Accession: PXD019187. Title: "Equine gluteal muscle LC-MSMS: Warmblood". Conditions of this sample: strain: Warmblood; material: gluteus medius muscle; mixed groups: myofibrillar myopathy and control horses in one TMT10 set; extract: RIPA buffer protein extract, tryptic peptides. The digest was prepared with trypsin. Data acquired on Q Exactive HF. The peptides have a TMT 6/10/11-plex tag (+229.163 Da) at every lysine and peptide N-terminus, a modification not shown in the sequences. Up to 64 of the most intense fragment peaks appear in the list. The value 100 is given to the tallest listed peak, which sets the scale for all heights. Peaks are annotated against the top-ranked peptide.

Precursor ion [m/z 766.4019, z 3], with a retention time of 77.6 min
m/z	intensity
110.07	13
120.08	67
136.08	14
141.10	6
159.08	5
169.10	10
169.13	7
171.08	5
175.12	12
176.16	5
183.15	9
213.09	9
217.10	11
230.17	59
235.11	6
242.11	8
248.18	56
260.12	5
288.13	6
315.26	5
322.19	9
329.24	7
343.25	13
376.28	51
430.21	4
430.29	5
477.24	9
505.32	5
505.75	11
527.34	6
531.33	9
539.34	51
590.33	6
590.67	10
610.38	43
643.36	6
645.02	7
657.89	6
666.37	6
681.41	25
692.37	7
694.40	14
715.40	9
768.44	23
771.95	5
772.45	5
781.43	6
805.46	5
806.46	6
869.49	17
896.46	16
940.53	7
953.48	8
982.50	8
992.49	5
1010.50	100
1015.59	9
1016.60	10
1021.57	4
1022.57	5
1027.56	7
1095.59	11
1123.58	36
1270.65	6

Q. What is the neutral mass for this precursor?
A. Taking the proton mass 1.00728 off the m/z and then multiplying by 3 gives 2296.184 Da.

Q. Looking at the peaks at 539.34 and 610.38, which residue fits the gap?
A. Peak-to-peak difference 71.04; matches alanine (A), residue mass 71.04.

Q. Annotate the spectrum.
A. 376.28 y1; 539.34 y2; 610.38 y3; 681.41 y4; 768.44 y5; 869.49 y6; 940.53 y7; 1027.56 y8; 343.25 b1; 430.29 b2; 531.33 b3; 694.40 b4; 781.43 b5; 896.46 b6; 953.48 b7; 1010.50 b8; 1123.58 b9; 1270.65 b10; 692.37 y12-H2O^2; 992.49 b8-H2O; 315.26 a1; 982.50 a8; 1095.59 a9; 159.08 internal SA; 217.10 internal FS-H2O; 235.11 internal FS; 242.11 internal SAT-H2O; 260.12 internal SAT; 120.08 F immonium; 136.08 Y immonium; 230.17 tag ion

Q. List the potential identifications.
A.
#1 LSTYSDGGIFSATSAAYK: 0.99

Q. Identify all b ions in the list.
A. b1, b2, b3, b4, b5, b6, b7, b8, b9 and b10.

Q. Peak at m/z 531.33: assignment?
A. m/z 531.33 is identified as b3, representing the first 3 residues (LST), charge 1+.

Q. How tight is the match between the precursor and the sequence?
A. The calculated value is m/z 766.4070, and the resulting error is -6.7 ppm.